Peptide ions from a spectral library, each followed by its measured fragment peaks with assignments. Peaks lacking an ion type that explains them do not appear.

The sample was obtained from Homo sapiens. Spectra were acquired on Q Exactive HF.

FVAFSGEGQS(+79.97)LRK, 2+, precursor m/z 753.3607
<102.055, 7> <imm. E>,
<120.081, 74> <imm. F>,
<129.102, 39> <y1-18>,
<130.086, 10> <y1-17>,
<147.113, 9> <y1>,
<191.118, 14> <int. AF-28>,
<219.113, 8> <int. AF>,
<219.149, 100> <a2>,
<247.144, 76> <b2>,
<303.214, 7> <y2>,
<318.181, 49> <b3>,
<416.298, 10> <y3>,
<472.252, 18> <y9-98(2+)>,
<545.786, 23> <y10-98(2+)>,
<581.305, 45> <y11-98(2+)>,
<630.837, 8> <y12-98(2+)>,
<670.400, 36> <y6-98>,
<704.373, 28> <prec-98(2+)>,
<768.373, 7> <y6>,
<799.441, 11> <y7-98>,
<856.464, 44> <y8-98>,
<943.496, 76> <y9-98>,
<954.444, 8> <y8>,
<1041.470, 14> <y9>,
<1090.563, 38> <y10-98>,
<1161.601, 68> <y11-98>,
<1259.573, 8> <y11>
Reliability: high, 99%

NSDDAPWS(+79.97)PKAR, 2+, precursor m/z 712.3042
<112.087, 21> <imm. R-17>,
<175.119, 32> <y1>,
<202.082, 20> <b2>,
<412.232, 21> <y7-98(2+)>,
<432.136, 16> <b4>,
<461.222, 28> <y7(2+)>,
<471.304, 38> <y4>,
<540.324, 16> <y5-98>,
<663.315, 30> <prec-98(2+)>,
<823.461, 100> <y7-98>,
<894.492, 24> <y8-98>,
<1090.476, 13> <y9-17>,
<1107.498, 12> <y9>
Reliability: high, 99%